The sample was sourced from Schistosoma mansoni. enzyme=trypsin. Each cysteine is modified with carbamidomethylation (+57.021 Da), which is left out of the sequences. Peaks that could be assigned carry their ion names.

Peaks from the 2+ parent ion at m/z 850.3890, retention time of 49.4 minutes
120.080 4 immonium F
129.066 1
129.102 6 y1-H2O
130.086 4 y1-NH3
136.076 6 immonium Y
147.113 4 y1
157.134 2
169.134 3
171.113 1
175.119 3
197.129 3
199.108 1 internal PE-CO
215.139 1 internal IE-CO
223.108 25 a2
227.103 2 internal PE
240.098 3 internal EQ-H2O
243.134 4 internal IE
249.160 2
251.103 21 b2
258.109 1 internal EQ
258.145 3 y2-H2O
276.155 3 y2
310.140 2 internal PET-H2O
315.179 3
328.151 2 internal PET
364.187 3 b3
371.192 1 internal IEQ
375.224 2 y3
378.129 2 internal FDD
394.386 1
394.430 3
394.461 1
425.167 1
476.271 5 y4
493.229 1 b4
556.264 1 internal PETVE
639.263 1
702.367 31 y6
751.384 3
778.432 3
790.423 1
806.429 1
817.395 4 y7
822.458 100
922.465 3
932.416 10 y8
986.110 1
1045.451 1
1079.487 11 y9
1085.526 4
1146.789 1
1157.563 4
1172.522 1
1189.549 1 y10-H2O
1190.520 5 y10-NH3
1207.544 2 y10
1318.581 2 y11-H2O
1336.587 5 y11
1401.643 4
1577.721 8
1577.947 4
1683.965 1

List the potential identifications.
SYIEQFDDPETVEK (prob. 99%)